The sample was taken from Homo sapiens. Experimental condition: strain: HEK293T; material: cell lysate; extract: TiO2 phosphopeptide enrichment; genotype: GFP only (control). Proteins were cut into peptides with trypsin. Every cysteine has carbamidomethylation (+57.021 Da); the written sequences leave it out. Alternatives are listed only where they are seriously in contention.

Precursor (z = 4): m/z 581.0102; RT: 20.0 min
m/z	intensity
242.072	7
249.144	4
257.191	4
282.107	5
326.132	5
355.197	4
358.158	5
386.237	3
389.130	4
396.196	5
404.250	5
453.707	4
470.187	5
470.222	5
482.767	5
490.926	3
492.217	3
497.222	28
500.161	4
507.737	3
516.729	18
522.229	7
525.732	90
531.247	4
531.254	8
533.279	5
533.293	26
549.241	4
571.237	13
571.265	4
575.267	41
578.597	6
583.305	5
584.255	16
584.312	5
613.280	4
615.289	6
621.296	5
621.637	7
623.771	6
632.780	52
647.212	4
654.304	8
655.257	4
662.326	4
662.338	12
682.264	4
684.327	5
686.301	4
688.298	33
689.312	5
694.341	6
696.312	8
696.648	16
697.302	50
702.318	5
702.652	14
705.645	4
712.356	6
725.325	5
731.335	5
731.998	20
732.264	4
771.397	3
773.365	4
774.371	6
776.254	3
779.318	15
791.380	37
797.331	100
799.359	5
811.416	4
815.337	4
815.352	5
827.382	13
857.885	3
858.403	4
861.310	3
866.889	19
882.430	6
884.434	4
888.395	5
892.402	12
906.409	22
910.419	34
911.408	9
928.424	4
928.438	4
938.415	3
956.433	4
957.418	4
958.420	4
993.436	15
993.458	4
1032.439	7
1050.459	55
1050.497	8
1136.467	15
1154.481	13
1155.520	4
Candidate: ESEDKPEIEDVGSDEEEEKK
Estimated probability: 0.99
Molecular formula: C94H149N23O45
Calculated monoisotopic mass: 2320.0078 Da
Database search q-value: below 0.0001
Protein match: Heat shock protein HSP 90-alpha (HSP90AA1, P07900)
Observed mass: 2320.012 Da
Explained peaks: 797.331 = b7-H2O, 525.732 = y9++, 1050.459 = y9, 632.780 = y11++, 697.302 = y12++, 575.267 = y10++, 791.380 = y6, 910.419 = b8-H2O, 688.298 = y12-H2O++, 497.222 = y8++, 533.293 = y4, 906.409 = y7, 866.889 = y15++, 516.729 = y9-H2O++, 584.255 = internal PEIED, 993.436 = y8, 1154.481 = b10-H2O, 571.237 = b5-H2O, 662.338 = y5, 911.408 = b8-NH3, 1032.439 = y9-H2O, 623.771 = y11-H2O++, 396.196 = y6++, 404.250 = y3, 702.318 = y18+++, 731.335 = y19+++, 888.395 = y7-H2O, 470.222 = internal EDKP, 773.365 = y6-H2O, 928.424 = b8, 453.707 = y7++, 815.337 = b7, 355.197 = internal KPE, 389.130 = internal GSDE, 686.301 = b6, 386.237 = y3-H2O, 857.885 = y15-H2O++